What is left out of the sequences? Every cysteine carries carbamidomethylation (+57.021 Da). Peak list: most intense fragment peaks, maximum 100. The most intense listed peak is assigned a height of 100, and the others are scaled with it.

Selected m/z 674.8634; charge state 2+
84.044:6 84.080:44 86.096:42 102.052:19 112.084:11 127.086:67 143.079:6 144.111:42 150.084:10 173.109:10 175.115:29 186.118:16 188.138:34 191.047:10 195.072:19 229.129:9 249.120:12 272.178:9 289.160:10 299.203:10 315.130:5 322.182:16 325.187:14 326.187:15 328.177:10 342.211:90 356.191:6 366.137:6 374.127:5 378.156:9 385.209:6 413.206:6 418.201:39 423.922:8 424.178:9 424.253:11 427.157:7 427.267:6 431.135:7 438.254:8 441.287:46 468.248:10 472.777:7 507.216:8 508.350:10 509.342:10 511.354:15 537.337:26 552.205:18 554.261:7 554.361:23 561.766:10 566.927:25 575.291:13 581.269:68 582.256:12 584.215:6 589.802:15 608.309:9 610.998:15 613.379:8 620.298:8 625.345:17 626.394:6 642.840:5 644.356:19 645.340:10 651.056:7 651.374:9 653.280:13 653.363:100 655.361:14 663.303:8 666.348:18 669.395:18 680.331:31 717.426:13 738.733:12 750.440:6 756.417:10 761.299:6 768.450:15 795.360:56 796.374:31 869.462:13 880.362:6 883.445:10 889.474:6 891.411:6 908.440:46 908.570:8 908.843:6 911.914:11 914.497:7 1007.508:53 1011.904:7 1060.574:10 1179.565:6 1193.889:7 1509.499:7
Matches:
- LGK[+43.0058]VLDVYENR, possible
- [+43.0058]-LGKVLDVYENR, possible
The peaks do not settle the modification site.
Neutral mass: 1347.712 Da
Fragment matches under the best match: imm(E-H2O) = 84.044 | imm(L/I) = 86.096 | y1 = 175.115 | y2 = 289.160 | b3-NH3 = 325.187 | b6-H2O++ = 326.187 | b3 = 342.211 | y3 = 418.201 | b4-NH3 = 424.253 | b5-NH3 = 537.337 | b5 = 554.361 | y4 = 581.269 | y9++ = 589.802 | b6-H2O = 651.374 | y5-NH3 = 663.303 | precursor-NH3++ = 666.348 | b6 = 669.395 | y5 = 680.331 | b7-H2O = 750.440 | b7 = 768.450 | y6 = 795.360 | y7-NH3 = 891.411 | y7 = 908.440 | b8-NH3 = 914.497 | y8 = 1007.508 | b9 = 1060.574

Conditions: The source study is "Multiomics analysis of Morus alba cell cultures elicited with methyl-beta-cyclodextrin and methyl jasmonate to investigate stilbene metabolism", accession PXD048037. The specimen is from Morus alba. Sample conditions: material: suspension culture cells; extract: total protein, phenol extraction, tryptic digest. Peptides were produced with trypsin as the protease. Run on 6550 iFunnel Q-TOF LC/MS, fragmented with CID.